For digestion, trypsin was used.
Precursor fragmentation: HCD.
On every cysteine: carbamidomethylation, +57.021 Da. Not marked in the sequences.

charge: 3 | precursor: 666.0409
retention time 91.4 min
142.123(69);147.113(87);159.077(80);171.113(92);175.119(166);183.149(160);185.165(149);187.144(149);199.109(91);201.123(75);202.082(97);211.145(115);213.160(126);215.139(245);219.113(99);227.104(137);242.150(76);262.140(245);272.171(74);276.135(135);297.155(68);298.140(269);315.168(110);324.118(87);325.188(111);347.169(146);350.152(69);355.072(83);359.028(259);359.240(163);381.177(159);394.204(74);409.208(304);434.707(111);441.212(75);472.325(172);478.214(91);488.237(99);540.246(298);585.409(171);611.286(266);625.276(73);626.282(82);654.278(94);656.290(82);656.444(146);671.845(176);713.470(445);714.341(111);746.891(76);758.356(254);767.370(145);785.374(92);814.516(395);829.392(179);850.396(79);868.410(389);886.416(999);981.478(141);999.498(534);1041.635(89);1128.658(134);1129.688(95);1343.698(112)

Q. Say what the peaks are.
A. 175.119 is y1 +R | 359.240 is y3 +AI | 472.325 is y4 +L | 585.409 is y5 +L | 656.444 is y6 +A | 713.470 is y7 +G | 814.516 is y8 +T | 1041.635 is y11 +GGL | 656.290 is b6 | 324.118 is b3-H2O

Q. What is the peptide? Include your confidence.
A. EDPINSIVSGGLTGALLAIR [99%]
Likely interfering peptide: LTGTDPEATIIGAFAMFDK, charge 3, m/z 666.67; its peaks: 147.113 is y1 | 215.139 is b2 | 262.140 is y2 | 409.208 is y3 | 488.237 is b5 | 540.246 is y4 | 611.286 is y5 | 758.356 is y6 | 785.374 is b8 | 829.392 is y7 | 886.416 is b9 | 999.498 is b10